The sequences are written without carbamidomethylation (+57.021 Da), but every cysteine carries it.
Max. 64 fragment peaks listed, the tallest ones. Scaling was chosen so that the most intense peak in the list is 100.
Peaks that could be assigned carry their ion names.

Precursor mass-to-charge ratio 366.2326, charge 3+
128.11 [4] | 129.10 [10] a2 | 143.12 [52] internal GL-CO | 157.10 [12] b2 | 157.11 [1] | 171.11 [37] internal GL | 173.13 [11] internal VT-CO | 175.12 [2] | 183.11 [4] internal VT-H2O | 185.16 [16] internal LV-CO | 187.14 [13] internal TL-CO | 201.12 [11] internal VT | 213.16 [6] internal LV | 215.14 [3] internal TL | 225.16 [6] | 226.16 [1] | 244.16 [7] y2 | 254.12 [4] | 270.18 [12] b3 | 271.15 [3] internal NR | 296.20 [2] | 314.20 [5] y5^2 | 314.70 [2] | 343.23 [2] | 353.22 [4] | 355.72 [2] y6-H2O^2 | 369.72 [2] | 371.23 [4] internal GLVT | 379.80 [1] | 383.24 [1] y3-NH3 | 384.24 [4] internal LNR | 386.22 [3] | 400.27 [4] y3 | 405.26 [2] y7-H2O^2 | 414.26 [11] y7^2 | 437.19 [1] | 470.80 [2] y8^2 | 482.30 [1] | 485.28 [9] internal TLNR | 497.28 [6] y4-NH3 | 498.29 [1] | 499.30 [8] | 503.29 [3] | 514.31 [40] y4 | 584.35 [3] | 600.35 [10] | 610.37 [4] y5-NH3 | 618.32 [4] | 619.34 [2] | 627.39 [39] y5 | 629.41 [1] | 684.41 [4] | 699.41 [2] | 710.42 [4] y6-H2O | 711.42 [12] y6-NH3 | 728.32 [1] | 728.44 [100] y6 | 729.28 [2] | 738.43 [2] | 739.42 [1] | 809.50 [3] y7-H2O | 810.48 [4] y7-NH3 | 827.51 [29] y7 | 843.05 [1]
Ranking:
1. VGLVTLNRPK: near certain
Precursor error: -0.4 ppm | Intensity explained: 85% | Protein match: enoyl-CoA hydratase (paaF, Q1LIJ2) | Residues: 14-23 | Protein's organism: Cupriavidus metallidurans

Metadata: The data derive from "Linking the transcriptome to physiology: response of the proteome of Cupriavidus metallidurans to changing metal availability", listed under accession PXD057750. The origin of the sample is Cupriavidus metallidurans CH34. The sample: medium: Tris-buffered mineral salt medium with sodium gluconate. Proteolysis was carried out with trypsin. Spectra from Orbitrap Exploris 480, fragmentation method HCD.